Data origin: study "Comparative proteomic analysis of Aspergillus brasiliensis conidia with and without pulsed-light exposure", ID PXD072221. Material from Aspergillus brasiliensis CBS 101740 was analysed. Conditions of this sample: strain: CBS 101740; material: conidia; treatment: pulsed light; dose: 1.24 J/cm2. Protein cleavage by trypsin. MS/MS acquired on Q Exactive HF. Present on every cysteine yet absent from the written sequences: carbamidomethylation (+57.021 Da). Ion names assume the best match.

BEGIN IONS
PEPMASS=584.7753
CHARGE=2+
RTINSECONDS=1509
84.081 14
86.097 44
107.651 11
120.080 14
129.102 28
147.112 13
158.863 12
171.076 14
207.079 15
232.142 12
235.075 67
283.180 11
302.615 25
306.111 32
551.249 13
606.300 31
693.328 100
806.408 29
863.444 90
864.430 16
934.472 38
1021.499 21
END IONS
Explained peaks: {"86.097": "immonium L/I", "171.076": "b_2-CH4SO", "207.079": "a_2", "232.142": "y_2", "235.075": "b_2", "306.111": "b_3", "606.300": "y_5", "693.328": "y_6", "806.408": "y_7", "863.444": "y_8", "934.472": "y_9", "1021.499": "y_10"}
Rank 1: M[+15.9949]SAGISCTLGR
Match confidence: 99%
Modified residues: oxidation on M1
Chemical formula: C45H81N15O17S2
Calculated mass: 1167.5376 Da
Precursor mass error: -1.4 ppm
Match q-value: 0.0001
Protein: Pyruvate decarboxylase (ASPBRDRAFT_116396, A0A1L9UWP5)
Protein positions: 137-147
Protein's organism: Aspergillus brasiliensis
Measured neutral mass: 1167.536 Da
Stretches of unproven order: C7-L9, G10-R11